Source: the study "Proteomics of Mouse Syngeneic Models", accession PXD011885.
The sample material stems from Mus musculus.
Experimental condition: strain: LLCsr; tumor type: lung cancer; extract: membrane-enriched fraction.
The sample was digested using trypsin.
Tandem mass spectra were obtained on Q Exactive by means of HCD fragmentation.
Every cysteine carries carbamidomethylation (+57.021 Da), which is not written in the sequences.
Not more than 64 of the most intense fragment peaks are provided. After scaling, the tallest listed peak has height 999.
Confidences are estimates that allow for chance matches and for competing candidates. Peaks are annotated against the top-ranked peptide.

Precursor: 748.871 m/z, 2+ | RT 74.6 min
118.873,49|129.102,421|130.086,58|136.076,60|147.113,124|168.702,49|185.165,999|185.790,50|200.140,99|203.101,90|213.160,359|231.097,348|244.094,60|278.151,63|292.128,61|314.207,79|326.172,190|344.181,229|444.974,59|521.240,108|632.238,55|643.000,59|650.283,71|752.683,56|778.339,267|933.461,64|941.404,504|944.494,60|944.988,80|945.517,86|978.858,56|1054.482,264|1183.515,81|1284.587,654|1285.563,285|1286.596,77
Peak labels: 147.113 y1, 278.151 y2, 521.240 y4, 650.283 y5, 778.339 y6, 941.404 y7, 1054.482 y8, 1183.515 y9, 1284.587 y10, 213.160 b2, 314.207 b3, 129.102 y1-H2O, 130.086 y1-NH3, 185.165 a2, 203.101 internal TE-CO, 231.097 internal TE, 244.094 internal EN, 292.128 internal YQ, 326.172 internal ITE-H2O, 344.181 internal ITE, 136.076 imm. Y
Interpretation: VITELYQENEMK (0.99)
PTMs: none
Formula: C65H105N15O23S
Monoisotopic mass: 1495.7228 Da
Protein match: Melanoma inhibitory activity protein 2 (Mia2, Q91ZV0)
Protein positions: 979-990
Taxon: Mus musculus